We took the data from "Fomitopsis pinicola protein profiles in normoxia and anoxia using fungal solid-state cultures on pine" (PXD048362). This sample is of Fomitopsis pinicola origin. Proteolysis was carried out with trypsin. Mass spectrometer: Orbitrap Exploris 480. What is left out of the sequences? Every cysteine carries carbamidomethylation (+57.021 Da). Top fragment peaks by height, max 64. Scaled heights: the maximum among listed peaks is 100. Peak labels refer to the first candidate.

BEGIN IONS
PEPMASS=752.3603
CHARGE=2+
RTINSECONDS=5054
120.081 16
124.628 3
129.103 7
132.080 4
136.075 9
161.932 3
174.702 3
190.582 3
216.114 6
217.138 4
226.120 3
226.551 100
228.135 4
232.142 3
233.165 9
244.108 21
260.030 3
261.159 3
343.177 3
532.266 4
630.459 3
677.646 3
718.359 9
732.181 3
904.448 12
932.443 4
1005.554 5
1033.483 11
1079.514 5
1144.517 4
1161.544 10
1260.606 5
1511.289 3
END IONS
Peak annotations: y(2) 232.142, y(4) 532.266, y(6) 718.359, y(7) 904.448, y(8) 1033.483, y(9) 1161.544, y(10) 1260.606, b(2) 244.108, b(3) 343.177, y(9)-NH3 1144.517, a(2) 216.114
Candidate: GWVQEWSVNWGR
Posterior probability: 99%
Modifications: none
Intensity explained: 31%
Bond coverage: 7 of 11
Protein match: T6SS Phospholipase effector Tle1-like catalytic domain-containing protein (FOMPIDRAFT_1022395, S8FQ71)
Neutral mass: 1502.706 Da
Residues whose order the peaks leave open: G1-W2, S7-V8, N9-W10, G11-R12